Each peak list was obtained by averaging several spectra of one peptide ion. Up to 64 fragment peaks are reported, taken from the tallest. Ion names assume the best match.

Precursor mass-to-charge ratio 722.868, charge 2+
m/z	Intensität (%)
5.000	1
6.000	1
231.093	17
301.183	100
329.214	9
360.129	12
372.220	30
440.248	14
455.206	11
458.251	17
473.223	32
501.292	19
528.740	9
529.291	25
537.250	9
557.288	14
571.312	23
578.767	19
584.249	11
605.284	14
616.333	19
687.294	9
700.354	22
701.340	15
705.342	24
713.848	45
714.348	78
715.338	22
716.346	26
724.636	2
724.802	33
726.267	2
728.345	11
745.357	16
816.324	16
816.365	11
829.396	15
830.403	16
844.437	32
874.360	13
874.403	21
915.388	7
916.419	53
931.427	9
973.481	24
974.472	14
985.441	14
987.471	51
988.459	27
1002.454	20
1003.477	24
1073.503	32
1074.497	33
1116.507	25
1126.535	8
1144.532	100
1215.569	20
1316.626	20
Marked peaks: 301.183 y3, 372.220 y4, 571.312 y7, 700.354 y8, 829.396 y9, 916.419 y10, 987.471 y11, 1116.507 y12, 1215.569 y13, 1316.626 y14, 329.214 b3, 458.251 b4, 529.291 b5, 616.333 b6, 745.357 b7, 874.403 b8, 931.427 b9, 1002.454 b10, 1073.503 b11, 537.250 b11++, 1144.532 b12, 440.248 b4-H2O, 728.345 b7-NH3, 985.441 b10-NH3, 528.740 b11-NH3++, 1126.535 b12-H2O, 501.292 a5, 974.472 a10, 713.848 precursor-H2O++, 714.348 precursor-NH3++, 988.459 y11 M+1, 1074.497 b11 M+1
Top candidate: KTVEASEEGAAAPGK (99%)
Molecular formula: C60H101N17O24
Calculated monoisotopic mass: 1443.7205 Da
Intensity explained: 69%
Backbone bonds with an ion: 12 of 14
Stretches of unproven order: P13-K15

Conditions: The sample was sourced from Zea mays. The peptide ions were fragmented by CID.